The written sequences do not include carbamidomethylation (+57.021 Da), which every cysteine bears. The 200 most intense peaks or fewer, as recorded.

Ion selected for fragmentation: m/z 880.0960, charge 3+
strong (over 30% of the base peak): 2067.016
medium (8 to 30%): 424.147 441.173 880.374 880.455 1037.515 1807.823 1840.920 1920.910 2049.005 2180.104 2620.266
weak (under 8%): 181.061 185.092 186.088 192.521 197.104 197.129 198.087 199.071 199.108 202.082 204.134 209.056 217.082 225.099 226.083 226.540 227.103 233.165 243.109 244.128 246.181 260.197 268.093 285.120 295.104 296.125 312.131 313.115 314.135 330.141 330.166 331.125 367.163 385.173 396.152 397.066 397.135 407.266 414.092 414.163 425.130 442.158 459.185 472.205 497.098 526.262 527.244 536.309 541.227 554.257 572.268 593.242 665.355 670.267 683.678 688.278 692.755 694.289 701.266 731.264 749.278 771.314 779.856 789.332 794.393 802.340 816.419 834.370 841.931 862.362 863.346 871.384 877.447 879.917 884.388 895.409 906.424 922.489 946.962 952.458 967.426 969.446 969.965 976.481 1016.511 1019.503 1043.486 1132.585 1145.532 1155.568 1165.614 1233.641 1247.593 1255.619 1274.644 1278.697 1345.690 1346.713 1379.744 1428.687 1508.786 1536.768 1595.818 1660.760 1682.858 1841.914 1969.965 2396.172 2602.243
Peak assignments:
internal-SE-H2O	199.071
internal-PE-CO	199.108
internal-NS	202.082
y3^2	204.134
internal-SE	217.082
b2-H2O	225.099
b2-NH3	226.083
internal-PE	227.103
b2	243.109
internal-KD	244.128
y2	260.197
internal-PES-H2O	296.125
b3-H2O	312.131
b3-NH3	313.115
internal-PES	314.135
b3	330.141
internal-SEI	330.166
internal-NSE	331.125
internal-PESA	385.173
y3	407.266
b4-H2O	441.173
b4-NH3	442.158
b4	459.185
internal-PESAS	472.205
y4	536.309
b5-H2O	554.257
b5	572.268
y5	665.355
y6	794.393
y14^2	841.931
y15^2	877.447
y7	922.489
y17-H2O^2	976.481
y8-H2O	1019.503
y8	1037.515
b19-NH3^2	1043.486
y9	1165.614
y22^2	1255.619
y10	1278.697
y11	1379.744
y12	1508.786
y13	1595.818
y14	1682.858
y16	1840.920
y16+i	1841.914
y17	1969.965
y18-H2O	2049.005
y18	2067.016
y19	2180.104
y21	2396.172
Match: QNSEIPESASSETLKDKEEEFLK
Estimated probability: 0.99
PTMs: none; Elemental formula: C112H180N28O45; Monoisotopic mass: 2637.2657 Da; Error: +0.2 ppm; Matched intensity: 62%; Bonds covered: 21 of 22; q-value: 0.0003; Source protein: Golgin IMH1 (IMH1, Q06704); Protein's organism: Saccharomyces cerevisiae; Precursor neutral mass: 2637.266 Da; Residues the ladder does not order: L22-K23

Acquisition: The sample comes from Saccharomyces cerevisiae. Sample conditions: material: affinity pull-down eluate. Digestion: trypsin. The instrument was Orbitrap Fusion Lumos. Processing: isotope clusters collapsed and converted to charge 1; other peaks left as measured.